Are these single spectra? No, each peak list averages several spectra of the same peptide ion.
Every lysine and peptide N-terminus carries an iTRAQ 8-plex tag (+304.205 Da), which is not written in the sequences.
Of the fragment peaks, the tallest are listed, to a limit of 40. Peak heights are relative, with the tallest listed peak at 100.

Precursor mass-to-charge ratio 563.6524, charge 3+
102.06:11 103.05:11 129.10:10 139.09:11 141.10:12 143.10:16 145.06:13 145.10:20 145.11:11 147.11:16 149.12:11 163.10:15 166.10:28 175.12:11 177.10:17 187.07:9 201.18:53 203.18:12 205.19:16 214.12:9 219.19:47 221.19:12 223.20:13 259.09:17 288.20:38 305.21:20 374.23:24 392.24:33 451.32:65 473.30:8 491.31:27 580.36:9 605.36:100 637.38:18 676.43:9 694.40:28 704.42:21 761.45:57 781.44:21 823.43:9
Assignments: {"y_1 +K": 451.32, "y_2 +E": 580.36, "y_3 +G": 637.38, "y_4 +G": 694.40, "y_5 +S": 781.44, "b_1 +S": 392.24, "b_2 +V": 491.31, "b_3 +N": 605.36, "b_4 +V": 704.42, "b_5 +G": 761.45, "b_2-H2O": 473.30, "a_4": 676.43, "int SG": 145.06, "int GE": 187.07, "int VN": 214.12, "imm. E": 102.06, "cleaved tag": 305.21}
Candidates:
  SVNVGFSGGEK (99%)
PTMs: only the fixed ones; Monoisotopic mass: 1687.9355 Da; Protein's organism: Escherichia coli

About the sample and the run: Sample: Escherichia coli. Acquired with HCD fragmentation.